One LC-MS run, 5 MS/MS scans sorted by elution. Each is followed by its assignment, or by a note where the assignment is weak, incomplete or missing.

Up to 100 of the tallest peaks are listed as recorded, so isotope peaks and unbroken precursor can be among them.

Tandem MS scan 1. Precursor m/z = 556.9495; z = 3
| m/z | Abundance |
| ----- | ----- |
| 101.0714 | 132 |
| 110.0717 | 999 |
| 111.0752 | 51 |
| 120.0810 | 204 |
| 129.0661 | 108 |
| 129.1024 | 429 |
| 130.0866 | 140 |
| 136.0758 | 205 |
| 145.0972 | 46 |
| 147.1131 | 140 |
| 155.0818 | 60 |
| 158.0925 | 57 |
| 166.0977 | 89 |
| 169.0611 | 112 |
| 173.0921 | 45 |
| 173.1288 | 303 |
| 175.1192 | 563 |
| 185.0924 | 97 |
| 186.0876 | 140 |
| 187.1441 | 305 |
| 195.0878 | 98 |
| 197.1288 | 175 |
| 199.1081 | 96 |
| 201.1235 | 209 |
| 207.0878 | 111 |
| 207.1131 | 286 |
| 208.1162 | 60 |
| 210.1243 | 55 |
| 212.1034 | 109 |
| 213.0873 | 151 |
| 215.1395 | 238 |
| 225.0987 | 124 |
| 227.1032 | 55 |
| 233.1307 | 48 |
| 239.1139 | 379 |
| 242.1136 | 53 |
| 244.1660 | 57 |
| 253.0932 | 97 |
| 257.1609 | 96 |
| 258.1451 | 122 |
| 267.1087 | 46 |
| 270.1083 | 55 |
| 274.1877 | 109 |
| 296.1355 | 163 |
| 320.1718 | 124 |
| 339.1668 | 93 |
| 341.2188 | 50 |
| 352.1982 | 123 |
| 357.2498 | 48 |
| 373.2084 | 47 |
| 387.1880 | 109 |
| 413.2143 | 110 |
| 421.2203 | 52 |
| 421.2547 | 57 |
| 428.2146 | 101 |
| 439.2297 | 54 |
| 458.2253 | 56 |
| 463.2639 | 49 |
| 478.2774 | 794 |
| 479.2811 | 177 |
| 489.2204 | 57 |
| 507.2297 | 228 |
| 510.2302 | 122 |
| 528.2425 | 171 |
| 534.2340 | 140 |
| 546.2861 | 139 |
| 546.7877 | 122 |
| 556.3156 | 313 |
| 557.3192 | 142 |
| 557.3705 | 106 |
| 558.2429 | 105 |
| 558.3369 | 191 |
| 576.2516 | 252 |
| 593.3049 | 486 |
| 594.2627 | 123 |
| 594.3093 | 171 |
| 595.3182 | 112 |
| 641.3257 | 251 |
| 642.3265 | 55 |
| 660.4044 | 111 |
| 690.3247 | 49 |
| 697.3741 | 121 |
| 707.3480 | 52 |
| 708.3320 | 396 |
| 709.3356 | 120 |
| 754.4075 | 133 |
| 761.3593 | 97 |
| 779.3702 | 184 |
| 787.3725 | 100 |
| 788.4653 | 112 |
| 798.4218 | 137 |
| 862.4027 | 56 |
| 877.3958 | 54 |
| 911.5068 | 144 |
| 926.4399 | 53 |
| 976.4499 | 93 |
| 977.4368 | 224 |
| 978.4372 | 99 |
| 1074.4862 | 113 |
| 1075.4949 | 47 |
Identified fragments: y1 +K at 147.1131, y3 +HE at 413.2143, y3^2+ at 207.1131, y4 +S[+27.9949] at 528.2425, y5 +I at 641.3257, y6 +I at 754.4075, b2 +TI at 215.1395, b3 +H at 352.1982, b4 +S at 439.2297, b7 +YQG at 787.3725, y1-18 at 129.1024, y1-17 at 130.0866, y2-18 at 258.1451, y4-18 at 510.2302, b2-18 at 197.1288, b4-18 at 421.2203, a2 at 187.1441, imm Q at 101.0714, imm H at 110.0717, imm Y at 136.0758, imm H isotope at 111.0752, y5 isotope at 642.3265
What it could be:
  TIHSYQGQIIS[+27.9949]HEK (probable)
Share of listed intensity explained: 29% | Cleavages seen: 9 of 13 | Observed mass: 1667.827 Da | Residues the ladder does not order: T1-I2, Y5-G7, H12-E13

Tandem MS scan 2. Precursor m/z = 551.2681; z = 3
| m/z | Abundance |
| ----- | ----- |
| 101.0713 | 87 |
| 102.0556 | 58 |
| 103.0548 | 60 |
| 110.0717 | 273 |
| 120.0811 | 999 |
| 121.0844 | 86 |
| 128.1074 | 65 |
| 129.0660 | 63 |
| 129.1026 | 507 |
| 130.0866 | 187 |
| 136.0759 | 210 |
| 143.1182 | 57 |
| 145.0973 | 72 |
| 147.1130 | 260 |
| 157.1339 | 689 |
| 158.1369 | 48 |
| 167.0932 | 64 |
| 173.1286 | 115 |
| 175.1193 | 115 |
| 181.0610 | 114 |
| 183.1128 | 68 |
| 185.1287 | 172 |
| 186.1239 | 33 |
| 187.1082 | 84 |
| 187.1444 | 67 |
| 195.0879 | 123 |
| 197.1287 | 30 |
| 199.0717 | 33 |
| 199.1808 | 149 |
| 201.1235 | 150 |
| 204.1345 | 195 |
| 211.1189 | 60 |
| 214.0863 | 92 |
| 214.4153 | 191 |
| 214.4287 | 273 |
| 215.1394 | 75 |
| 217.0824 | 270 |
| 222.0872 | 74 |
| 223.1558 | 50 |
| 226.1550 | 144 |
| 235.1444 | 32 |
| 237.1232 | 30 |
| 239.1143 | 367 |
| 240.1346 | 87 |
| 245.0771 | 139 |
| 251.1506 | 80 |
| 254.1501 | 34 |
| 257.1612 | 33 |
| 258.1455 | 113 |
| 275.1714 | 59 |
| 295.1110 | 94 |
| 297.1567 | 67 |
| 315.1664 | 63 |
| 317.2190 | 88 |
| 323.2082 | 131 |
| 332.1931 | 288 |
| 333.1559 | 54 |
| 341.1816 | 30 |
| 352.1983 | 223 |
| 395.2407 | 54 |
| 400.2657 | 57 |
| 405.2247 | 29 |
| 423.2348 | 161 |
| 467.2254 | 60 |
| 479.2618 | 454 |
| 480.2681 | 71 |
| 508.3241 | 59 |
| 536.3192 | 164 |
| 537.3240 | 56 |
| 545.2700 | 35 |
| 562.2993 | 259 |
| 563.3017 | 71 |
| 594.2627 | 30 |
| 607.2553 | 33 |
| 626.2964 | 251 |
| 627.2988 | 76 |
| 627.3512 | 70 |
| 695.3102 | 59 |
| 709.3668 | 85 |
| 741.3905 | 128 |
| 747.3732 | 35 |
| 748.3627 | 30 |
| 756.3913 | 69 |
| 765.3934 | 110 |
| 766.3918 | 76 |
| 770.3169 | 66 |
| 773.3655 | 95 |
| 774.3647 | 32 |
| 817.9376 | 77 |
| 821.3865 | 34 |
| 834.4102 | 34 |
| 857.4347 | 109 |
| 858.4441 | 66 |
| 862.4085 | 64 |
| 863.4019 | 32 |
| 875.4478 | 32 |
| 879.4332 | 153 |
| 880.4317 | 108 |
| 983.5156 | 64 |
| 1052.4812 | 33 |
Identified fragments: y1 +K at 147.1130, y2 +Q at 275.1714, y3 +G at 332.1931, y4 +F at 479.2618, y4^2+ at 240.1346, y5 +M[+15.9949] at 626.2964, y6 +F at 773.3655, b2 +AI at 185.1287, b4 +TH at 423.2348, b5 +L at 536.3192, b7 +NN[+0.9840] at 765.3934, b8 +N at 879.4332, y1-18 at 129.1026, y1-17 at 130.0866, y2-18 at 257.1612, y2-17 at 258.1455, y3-17 at 315.1664, y5-64 at 562.2993, y6-64 at 709.3668, y9-64 at 1052.4812, b4-18 at 405.2247, b7-18 at 747.3732, b7-17 at 748.3627, b8-17 at 862.4085, a2 at 157.1339, a4 at 395.2407, a5 at 508.3241, p-18^3+ at 545.2700, int IT-28 at 187.1444, int IT-18 at 197.1287, int TH-28 at 211.1189, int IT at 215.1394, int HL-28 at 223.1558, int TH at 239.1143, int HL at 251.1506, int FM[+15.9949] at 295.1110, int FGQ at 333.1559, int ITH at 352.1983, imm Q at 101.0713, imm H at 110.0717, imm F at 120.0811, imm F isotope at 121.0844, a2 isotope at 158.1369, y4 isotope at 480.2681, b5 isotope at 537.3240, y5-64 isotope at 563.3017, y5 isotope at 627.2988, b7 isotope at 766.3918, y6 isotope at 774.3647, b8 isotope at 880.4317
What it could be:
  AITHLNN[+0.9840]NFM[+15.9949]FGQK (possible)
  AITHLN[+0.9840]NNFM[+15.9949]FGQK (possible)
Positional isomers that this scan does not fully resolve.
Observed mass: 1650.782 Da

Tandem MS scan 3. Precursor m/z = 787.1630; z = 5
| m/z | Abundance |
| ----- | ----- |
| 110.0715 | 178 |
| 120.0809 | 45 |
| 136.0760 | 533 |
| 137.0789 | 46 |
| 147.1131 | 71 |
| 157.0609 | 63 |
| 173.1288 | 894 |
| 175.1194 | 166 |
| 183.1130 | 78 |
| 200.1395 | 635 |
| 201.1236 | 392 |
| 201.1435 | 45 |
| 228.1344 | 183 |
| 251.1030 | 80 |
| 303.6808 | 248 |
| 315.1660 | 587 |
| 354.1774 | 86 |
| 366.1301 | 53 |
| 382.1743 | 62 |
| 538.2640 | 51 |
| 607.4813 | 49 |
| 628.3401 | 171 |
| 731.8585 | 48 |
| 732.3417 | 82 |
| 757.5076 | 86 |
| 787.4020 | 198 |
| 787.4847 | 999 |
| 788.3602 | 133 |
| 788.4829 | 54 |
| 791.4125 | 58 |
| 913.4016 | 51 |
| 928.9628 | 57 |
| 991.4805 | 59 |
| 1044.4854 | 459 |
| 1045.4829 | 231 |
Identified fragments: y1 +R at 175.1194, y4 +FSE at 538.2640, y6 +GH at 732.3417, y9 +PSQ at 1044.4854, b2 +SI at 201.1236, b3 +N at 315.1660, b2-18 at 183.1130, a2 at 173.1288, int IN-28 at 200.1395, int IN at 228.1344, int YS at 251.1030, int SDY at 366.1301, imm H at 110.0715, imm F at 120.0809, imm Y at 136.0760, imm Y isotope at 137.0789, int IN-28 isotope at 201.1435, y9 isotope at 1045.4829
What it could be:
  SINISDYSPYGTHGGWGASPYSPHQNIPSQGHFSER picked at isotope +1 (possible)
Observed mass: 3930.779 Da (M+1 peak)

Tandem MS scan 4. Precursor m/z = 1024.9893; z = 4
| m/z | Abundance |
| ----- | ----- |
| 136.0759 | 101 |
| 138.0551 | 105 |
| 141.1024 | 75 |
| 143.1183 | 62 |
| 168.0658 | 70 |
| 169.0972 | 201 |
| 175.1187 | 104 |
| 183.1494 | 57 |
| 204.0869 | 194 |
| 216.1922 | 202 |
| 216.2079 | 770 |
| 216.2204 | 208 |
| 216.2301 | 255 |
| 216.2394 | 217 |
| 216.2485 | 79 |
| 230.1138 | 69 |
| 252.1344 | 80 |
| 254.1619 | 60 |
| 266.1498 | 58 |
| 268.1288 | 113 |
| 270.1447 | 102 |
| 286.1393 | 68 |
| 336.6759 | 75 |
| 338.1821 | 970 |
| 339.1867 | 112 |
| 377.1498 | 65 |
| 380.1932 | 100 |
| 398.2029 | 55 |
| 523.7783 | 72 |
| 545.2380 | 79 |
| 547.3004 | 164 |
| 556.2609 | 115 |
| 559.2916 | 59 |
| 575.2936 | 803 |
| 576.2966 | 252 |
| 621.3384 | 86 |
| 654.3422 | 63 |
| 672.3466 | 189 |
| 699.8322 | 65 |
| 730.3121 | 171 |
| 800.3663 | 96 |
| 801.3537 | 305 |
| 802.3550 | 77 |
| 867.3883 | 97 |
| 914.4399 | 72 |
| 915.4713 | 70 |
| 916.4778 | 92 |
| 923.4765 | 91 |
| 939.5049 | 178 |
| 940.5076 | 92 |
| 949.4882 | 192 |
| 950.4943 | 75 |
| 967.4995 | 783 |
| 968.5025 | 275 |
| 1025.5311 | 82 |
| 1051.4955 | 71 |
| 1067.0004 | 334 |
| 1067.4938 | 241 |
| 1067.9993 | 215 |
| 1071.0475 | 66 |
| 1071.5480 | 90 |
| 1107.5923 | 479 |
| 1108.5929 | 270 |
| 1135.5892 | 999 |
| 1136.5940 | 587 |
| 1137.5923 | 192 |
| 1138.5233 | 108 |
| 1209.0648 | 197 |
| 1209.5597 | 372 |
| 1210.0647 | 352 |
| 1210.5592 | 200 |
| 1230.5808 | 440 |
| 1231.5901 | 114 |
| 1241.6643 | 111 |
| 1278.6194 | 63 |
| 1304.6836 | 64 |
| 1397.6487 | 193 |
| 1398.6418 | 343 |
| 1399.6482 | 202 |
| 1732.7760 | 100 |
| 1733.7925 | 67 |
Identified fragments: y1 +R at 175.1187, y2 +Y at 338.1821, y5 +YNN[+0.9840] at 730.3121, y6 +A at 801.3537, y7 +L at 914.4399, y8 +H at 1051.4955, y9 +S at 1138.5233, y11 +PY at 1398.6418, y11^2+ at 699.8322, y14 +GYN at 1732.7760, y18^2+ at 1067.0004, y21^2+ +PST at 1209.5597, b2 +RP at 254.1619, b5 +SYA at 575.2936, b6 +P at 672.3466, b6^2+ at 336.6759, b9 +PPT at 967.4995, b11 +PA at 1135.5892, b6-18 at 654.3422, b9-18 at 949.4882, b10-18^2+ at 523.7783, b11-18^2+ at 559.2916, a5 at 547.3004, a9 at 939.5049, a11 at 1107.5923, int AP-28 at 141.1024, int AP at 169.0972, int TQ at 230.1138, int TPA-18 at 252.1344, int APP at 266.1498, int PST-18 at 268.1288, int TPA at 270.1447, int PST at 286.1393, int TQM[+15.9949] at 377.1498, int PATQ at 398.2029, int PATQM[+15.9949] at 545.2380, imm Y at 136.0759, y2 isotope at 339.1867, b5 isotope at 576.2966, y6 isotope at 802.3550, a9 isotope at 940.5076, b9-18 isotope at 950.4943, b9 isotope at 968.5025, y18^2+ isotope at 1067.4938, y18^2+ 2nd isotope at 1067.9993, a11 isotope at 1108.5929, b11 isotope at 1136.5940, b11 2nd isotope at 1137.5923, y21^2+ isotope at 1210.0647, y21^2+ 2nd isotope at 1210.5592, y11 isotope at 1399.6482, y14 isotope at 1733.7925
What it could be:
  RPSYAPPPTPAPATQM[+15.9949]PSTPGFVGYNPYSHLAYNN[+0.9840]YR (probable)
Share of listed intensity explained: 72% | Cleavages seen: 16 of 36 | Observed mass: 4095.928 Da | Residues the ladder does not order: R1-P2, S3-A5, P7-T9, P10-A11, P12-M16, P17-T19, P20-V23, G24-N26, P27-Y28, Y33-N35

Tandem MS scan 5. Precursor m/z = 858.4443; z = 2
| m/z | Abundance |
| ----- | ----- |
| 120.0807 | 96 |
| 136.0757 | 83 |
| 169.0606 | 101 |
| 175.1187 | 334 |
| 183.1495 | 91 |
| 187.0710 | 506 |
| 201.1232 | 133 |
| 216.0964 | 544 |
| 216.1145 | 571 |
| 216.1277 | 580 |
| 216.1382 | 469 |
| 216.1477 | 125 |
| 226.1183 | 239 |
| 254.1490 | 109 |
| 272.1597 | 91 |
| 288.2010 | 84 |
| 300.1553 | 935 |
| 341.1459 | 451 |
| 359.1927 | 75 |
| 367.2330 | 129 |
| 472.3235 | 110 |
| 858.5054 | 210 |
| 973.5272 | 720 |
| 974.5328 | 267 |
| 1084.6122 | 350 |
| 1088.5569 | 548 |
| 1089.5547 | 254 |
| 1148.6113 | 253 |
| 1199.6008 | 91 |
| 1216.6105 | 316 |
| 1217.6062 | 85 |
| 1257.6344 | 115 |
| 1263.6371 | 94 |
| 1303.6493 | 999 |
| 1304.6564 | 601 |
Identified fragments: y1 +R at 175.1187, y2 +L at 288.2010, y4 +AL at 472.3235, y9 at 973.5272, y10 +D at 1088.5569, y11 +Q at 1216.6105, y12 +S at 1303.6493, b2 +EG at 187.0710, b3 +L at 300.1553, b2-18 at 169.0606, a3 at 272.1597, int IS at 201.1232, int SQ at 216.0964, y9 isotope at 974.5328, y10 isotope at 1089.5547, y11 isotope at 1217.6062, y12 isotope at 1304.6564
What it could be:
  EGLISQDGS[+27.9949]SLEALLR (possible)
  EGLISQDGSS[+27.9949]LEALLR (possible)
Positional isomers that this scan does not fully resolve.
Observed mass: 1714.874 Da

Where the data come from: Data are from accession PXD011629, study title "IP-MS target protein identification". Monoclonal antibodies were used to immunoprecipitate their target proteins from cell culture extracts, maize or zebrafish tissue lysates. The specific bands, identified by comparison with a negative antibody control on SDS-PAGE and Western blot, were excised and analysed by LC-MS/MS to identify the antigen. Protein cleavage by trypsin. Fragmentation by HCD.